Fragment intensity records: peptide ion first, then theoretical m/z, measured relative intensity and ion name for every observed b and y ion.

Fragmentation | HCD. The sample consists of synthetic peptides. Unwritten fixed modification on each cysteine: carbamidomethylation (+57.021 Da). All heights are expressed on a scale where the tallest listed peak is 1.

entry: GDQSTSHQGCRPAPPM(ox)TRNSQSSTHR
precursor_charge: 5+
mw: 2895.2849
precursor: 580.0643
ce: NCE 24
mass: [587.290, 691.797, 500.258, 770.675, 413.226, 727.989, 173.056, 728.676, 709.334, 294.148, 799.685, 301.114, 312.178, 388.146, 561.606, 685.990, 250.632]
RelativeIntensity: [1.00, 0.67, 0.58, 0.56, 0.54, 0.54, 0.52, 0.47, 0.44, 0.31, 0.28, 0.23, 0.20, 0.18, 0.15, 0.14, 0.12]
label: ["y5", "b13²⁺", "y4", "b21³⁺", "y3", "b20³⁺", "b2", "y19³⁺", "y12²⁺", "y5²⁺", "b22³⁺", "b3", "y2", "b4", "y15³⁺", "y18³⁺", "y4²⁺"]

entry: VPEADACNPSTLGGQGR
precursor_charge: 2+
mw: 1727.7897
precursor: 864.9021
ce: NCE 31
mass: [872.458, 815.368, 986.501, 474.242, 1146.532, 1217.569, 1332.596, 587.326, 1403.633, 857.346, 512.235, 326.171, 197.128, 688.374, 583.272, 775.406, 1532.676, 232.140, 743.303, 397.208, 417.220, 175.119, 360.199, 1255.562, 702.320, 1041.431, 766.842, 436.733, 1629.729, 954.399, 1142.478]
RelativeIntensity: [1.00, 0.70, 0.32, 0.32, 0.30, 0.23, 0.20, 0.15, 0.15, 0.14, 0.14, 0.13, 0.12, 0.10, 0.10, 0.09, 0.09, 0.07, 0.07, 0.07, 0.07, 0.03, 0.03, 0.02, 0.01, 0.01, 0.01, 0.01, 0.01, 0.01, 0.01]
label: ["y9", "y16²⁺", "y10", "y5", "y11", "y12", "y13", "y6", "y14", "b8", "b5", "b3", "b2", "y7", "b6", "y8", "y15", "y2", "b7", "b4", "y4", "y1", "y3", "b12", "y14²⁺", "b10", "y15²⁺", "y9²⁺", "y16", "b9", "b11"]

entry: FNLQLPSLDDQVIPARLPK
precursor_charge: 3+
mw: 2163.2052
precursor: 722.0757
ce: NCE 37
mass: [681.441, 262.119, 794.525, 375.203, 893.593, 774.941, 1021.652, 244.166, 1251.706, 1136.679, 1548.874, 1451.822, 503.261, 584.388, 341.224, 513.351, 1364.790, 831.483, 147.113, 616.345, 357.250, 682.898, 726.414, 568.843, 626.356, 1661.958]
RelativeIntensity: [1.00, 0.64, 0.34, 0.19, 0.17, 0.16, 0.13, 0.12, 0.11, 0.10, 0.08, 0.05, 0.05, 0.05, 0.04, 0.04, 0.03, 0.03, 0.03, 0.03, 0.02, 0.01, 0.01, 0.01, 0.01, 0.01]
label: ["y6", "b2", "y7", "b3", "y8", "y14²⁺", "y9", "y2", "y11", "y10", "y14", "y13", "b4", "y5", "y6²⁺", "y4", "y12", "y15²⁺", "y1", "b5", "y3", "y12²⁺", "y13²⁺", "y10²⁺", "y11²⁺", "y15"]

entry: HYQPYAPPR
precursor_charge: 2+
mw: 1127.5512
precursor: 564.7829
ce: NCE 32
mass: [700.378, 828.436, 301.130, 991.500, 429.188, 369.224, 440.262, 175.119, 603.325, 350.692, 760.341, 272.172, 689.304]
RelativeIntensity: [1.00, 0.63, 0.61, 0.35, 0.14, 0.13, 0.05, 0.05, 0.05, 0.04, 0.04, 0.01, 0.01]
label: ["y6", "y7", "b2", "y8", "b3", "y3", "y4", "y1", "y5", "y6²⁺", "b6", "y2", "b5"]

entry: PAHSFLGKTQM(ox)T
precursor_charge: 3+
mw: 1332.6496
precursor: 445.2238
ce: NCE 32
mass: [393.188, 540.257, 681.324, 306.156, 120.066, 270.632, 267.101, 794.408, 169.097, 197.098, 653.341, 710.362, 534.285, 624.302, 496.207, 395.159, 153.582, 327.174, 419.732, 838.457, 355.685]
RelativeIntensity: [1.00, 0.97, 0.88, 0.77, 0.49, 0.32, 0.32, 0.21, 0.20, 0.18, 0.18, 0.14, 0.10, 0.10, 0.09, 0.09, 0.07, 0.07, 0.04, 0.02, 0.02]
label: ["b4", "b5", "y6", "b3", "y1", "b5²⁺", "y2", "y7", "b2", "b4²⁺", "b6", "b7", "b10²⁺", "y5", "y4", "y3", "b3²⁺", "b6²⁺", "b8²⁺", "b8", "b7²⁺"]

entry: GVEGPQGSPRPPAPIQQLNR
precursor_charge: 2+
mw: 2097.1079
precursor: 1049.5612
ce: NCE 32
mass: [906.995, 1133.643, 175.119, 965.480, 693.902, 868.500, 878.484, 1230.623, 658.363, 712.326, 1924.004, 625.294]
RelativeIntensity: [1.00, 0.48, 0.34, 0.32, 0.12, 0.10, 0.09, 0.09, 0.07, 0.06, 0.06, 0.06]
label: ["y17²⁺", "y10", "y1", "b10", "y12²⁺", "y7", "y16²⁺", "b13", "y5", "b8", "b19", "b7"]

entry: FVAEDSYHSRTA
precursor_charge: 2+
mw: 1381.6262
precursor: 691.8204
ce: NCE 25
mass: [568.752, 1136.497, 247.144, 571.295, 936.417, 647.297, 434.236, 821.390, 1065.460, 734.358, 318.181, 596.773, 949.405]
RelativeIntensity: [1.00, 0.72, 0.37, 0.32, 0.31, 0.29, 0.27, 0.25, 0.22, 0.16, 0.14, 0.14, 0.13]
label: ["y10²⁺", "y10", "b2", "y5", "y8", "b11²⁺", "y4", "y7", "y9", "y6", "b3", "b10²⁺", "b8"]

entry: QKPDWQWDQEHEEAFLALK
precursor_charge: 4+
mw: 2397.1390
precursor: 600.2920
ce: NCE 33
mass: [715.352, 147.113, 808.391, 260.197, 331.234, 920.509, 529.287, 655.320, 444.318, 1057.568, 791.466, 662.424, 657.838, 469.241, 328.164, 593.809, 1186.610, 783.378, 714.669, 296.197, 872.420, 1314.669, 965.460, 1429.696]
RelativeIntensity: [1.00, 0.96, 0.95, 0.71, 0.53, 0.37, 0.32, 0.31, 0.30, 0.30, 0.25, 0.19, 0.19, 0.15, 0.13, 0.13, 0.09, 0.08, 0.06, 0.03, 0.03, 0.02, 0.02, 0.02]
label: ["y12²⁺", "y1", "y13²⁺", "y2", "y3", "y8", "y9²⁺", "b5", "y4", "y9", "y7", "y6", "y11²⁺", "b4", "b5²⁺", "y10²⁺", "y10", "b6", "y17³⁺", "y5²⁺", "y14²⁺", "y11", "y15²⁺", "y12"]

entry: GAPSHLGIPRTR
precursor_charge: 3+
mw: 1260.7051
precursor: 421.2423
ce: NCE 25
mass: [567.331, 518.804, 475.288, 406.759, 129.066, 350.217, 175.119, 529.320, 493.780, 226.119, 699.426]
RelativeIntensity: [1.00, 0.39, 0.23, 0.11, 0.09, 0.06, 0.03, 0.02, 0.01, 0.01, 0.01]
label: ["y10²⁺", "y9²⁺", "y8²⁺", "y7²⁺", "b2", "y6²⁺", "y1", "y4", "b10²⁺", "b3", "y6"]